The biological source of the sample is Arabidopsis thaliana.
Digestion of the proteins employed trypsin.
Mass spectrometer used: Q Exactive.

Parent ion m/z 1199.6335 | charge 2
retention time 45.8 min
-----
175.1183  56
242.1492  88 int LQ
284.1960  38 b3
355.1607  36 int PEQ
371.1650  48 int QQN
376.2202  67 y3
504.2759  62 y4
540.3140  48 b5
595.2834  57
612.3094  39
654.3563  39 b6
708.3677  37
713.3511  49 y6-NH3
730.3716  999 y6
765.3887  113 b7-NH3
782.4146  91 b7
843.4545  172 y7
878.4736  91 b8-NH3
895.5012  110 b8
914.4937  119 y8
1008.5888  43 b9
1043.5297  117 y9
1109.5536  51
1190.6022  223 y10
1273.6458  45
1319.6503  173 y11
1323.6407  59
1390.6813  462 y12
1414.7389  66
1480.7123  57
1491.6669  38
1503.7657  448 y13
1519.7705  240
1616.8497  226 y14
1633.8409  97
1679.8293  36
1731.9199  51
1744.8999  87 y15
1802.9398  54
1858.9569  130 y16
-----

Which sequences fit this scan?
GILQQNQIIAEFEALPEQTQK (prob. 0.99)

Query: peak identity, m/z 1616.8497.
m/z: 1616.8497 | Ion: y14 | Description: the last 14 residues (IIAEFEALPEQTQK), charge 1+

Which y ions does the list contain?
y3, y4, y6, y7, y8, y9, y10, y11, y12, y13, y14, y15 and y16.

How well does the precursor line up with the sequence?
The expected m/z is 1199.6343, making the error -0.6 ppm.

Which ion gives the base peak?
At m/z 730.3716: y6, corresponding to the last 6 residues (PEQTQK), charge 1+.